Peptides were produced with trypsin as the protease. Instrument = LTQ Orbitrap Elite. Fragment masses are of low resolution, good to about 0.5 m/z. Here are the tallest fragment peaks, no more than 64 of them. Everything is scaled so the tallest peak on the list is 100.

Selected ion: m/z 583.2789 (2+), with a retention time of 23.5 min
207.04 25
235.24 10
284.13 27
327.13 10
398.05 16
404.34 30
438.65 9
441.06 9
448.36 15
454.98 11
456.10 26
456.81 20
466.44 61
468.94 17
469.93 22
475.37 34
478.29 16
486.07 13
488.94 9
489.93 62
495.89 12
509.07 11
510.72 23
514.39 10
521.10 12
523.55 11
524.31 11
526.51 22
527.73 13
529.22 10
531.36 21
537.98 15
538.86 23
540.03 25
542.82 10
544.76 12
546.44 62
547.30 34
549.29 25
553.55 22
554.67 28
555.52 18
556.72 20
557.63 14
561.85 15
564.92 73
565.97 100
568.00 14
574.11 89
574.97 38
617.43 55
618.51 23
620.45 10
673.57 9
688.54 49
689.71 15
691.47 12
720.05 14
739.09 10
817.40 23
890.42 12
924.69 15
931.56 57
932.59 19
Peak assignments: y4 (404.34), y5 +A (475.37), y6 +A (546.44), y7 +A (617.43), y8 +A (688.54), y9 +E (817.40), y10 +N (931.56), y10++ (466.44), y11++ +F (540.03), b2 +SF (235.24), b4 +NE (478.29), b5 +A (549.29), b6 +A (620.45), b7 +A (691.47), b10 +AGA (890.42), b5-H2O (531.36), parent-H2O++ (574.11), y7 13C (618.51), y8 13C (689.71), y10 13C (932.59)
Candidate: SFNEAAAAGAEK
Estimated probability: 0.99
Also possible: none close
PTMs: none
Monoisotopic mass: 1164.5411 Da
Precursor mass error: +1.8 ppm
Explained intensity: 42%
Backbone bonds with an ion: 9 of 11
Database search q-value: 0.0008
Observed mass: 1164.543 Da
Order not shown by the fragments: G9-A10, E11-K12